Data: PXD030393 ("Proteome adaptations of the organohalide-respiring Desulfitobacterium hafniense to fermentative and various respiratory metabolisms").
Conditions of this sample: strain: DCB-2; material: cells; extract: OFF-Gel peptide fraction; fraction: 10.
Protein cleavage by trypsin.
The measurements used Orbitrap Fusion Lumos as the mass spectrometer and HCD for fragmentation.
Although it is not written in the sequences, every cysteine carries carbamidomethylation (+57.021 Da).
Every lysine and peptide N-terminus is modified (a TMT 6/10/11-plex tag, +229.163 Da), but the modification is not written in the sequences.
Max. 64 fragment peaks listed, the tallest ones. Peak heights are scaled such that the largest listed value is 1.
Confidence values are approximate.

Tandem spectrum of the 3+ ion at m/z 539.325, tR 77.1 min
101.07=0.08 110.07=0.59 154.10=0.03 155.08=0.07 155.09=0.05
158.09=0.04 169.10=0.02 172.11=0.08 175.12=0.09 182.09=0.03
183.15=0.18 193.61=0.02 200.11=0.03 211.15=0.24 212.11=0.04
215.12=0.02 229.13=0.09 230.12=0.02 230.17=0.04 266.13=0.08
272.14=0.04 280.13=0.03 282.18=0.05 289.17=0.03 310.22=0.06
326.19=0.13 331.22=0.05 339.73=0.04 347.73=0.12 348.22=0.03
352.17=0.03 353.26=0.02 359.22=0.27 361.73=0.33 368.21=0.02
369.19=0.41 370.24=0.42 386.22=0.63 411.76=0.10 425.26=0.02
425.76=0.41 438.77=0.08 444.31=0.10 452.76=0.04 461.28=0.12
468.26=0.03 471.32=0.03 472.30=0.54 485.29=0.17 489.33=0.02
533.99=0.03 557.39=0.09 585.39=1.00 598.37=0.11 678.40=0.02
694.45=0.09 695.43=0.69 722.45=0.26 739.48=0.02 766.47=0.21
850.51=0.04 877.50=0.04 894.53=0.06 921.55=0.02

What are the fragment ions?
| m/z | ion |
|---|---|
| 175.12 | y(1)+ +R |
| 289.17 | y(3)+ +GG |
| 386.22 | y(4)+ +P |
| 193.61 | y(4)++ |
| 485.29 | y(5)+ +V |
| 598.37 | y(6)+ +L |
| 695.43 | y(7)+ +P |
| 348.22 | y(7)++ |
| 766.47 | y(8)+ +A |
| 894.53 | y(9)+ +Q |
| 359.22 | b(1)+ +E |
| 472.30 | b(2)+ +I |
| 585.39 | b(3)+ +L |
| 722.45 | b(4)+ +H |
| 361.73 | b(4)++ |
| 850.51 | b(5)+ +Q |
| 425.76 | b(5)++ |
| 921.55 | b(6)+ +A |
| 461.28 | b(6)++ |
| 158.09 | y(1)-NH3+ |
| 215.12 | y(2)-NH3+ |
| 272.14 | y(3)-NH3+ |
| 368.21 | y(4)-H2O+ |
| 369.19 | y(4)-NH3+ |
| 468.26 | y(5)-NH3+ |
| 678.40 | y(7)-NH3+ |
| 877.50 | y(9)-NH3+ |
| 452.76 | b(6)-NH3++ |
| 331.22 | a(1)+ |
| 444.31 | a(2)+ |
| 557.39 | a(3)+ |
| 694.45 | a(4)+ |
| 155.08 | PG internal |
| 169.10 | AP internal |
| 172.11 | QA-CO internal |
| 183.15 | PL-CO internal |
| 200.11 | QA internal |
| 211.15 | PL internal |
| 212.11 | PGG internal |
| 266.13 | HQ internal |
| 282.18 | APL internal |
| 310.22 | PLV internal |
| 101.07 | imm Q |
| 110.07 | imm H |
| 230.17 | cleaved tag |

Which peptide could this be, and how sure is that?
{"EILHQAPLVPGGR": "99%"}

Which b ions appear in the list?
b1, b2, b3, b4, b5 and b6.

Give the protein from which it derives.
Precorrin-6y C5,15-methyltransferase (Decarboxylating), CbiE subunit (Dhaf_1296, B8G234), residues 383 to 395.

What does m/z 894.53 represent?
The m/z 894.53 peak is y(9)+, meaning the last 9 residues (QAPLVPGGR), charge 1+.

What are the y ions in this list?
y1, y3, y4, y5, y6, y7, y8 and y9.